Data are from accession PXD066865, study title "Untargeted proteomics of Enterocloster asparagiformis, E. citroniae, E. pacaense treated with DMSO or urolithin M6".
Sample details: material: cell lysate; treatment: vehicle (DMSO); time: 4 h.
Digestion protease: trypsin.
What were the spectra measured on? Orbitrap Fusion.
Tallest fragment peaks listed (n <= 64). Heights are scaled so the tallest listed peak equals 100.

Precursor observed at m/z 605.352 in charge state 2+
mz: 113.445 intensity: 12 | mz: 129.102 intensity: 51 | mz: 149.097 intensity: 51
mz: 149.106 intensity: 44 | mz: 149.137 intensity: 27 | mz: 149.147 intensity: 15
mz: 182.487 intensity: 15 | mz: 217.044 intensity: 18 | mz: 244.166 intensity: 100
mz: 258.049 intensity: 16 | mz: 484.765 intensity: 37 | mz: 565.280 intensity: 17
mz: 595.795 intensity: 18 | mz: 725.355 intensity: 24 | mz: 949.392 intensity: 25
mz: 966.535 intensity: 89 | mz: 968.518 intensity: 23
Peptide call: KIPVREQDPK
Assignment confidence: about even, 60%
Precursor neutral mass: 1208.689 Da
Fragment annotation:
ion	m/z
y2	244.166
b8	966.535
y1-H2O	129.102
y8 2+	484.765
int PVREQD	725.355
y8	968.518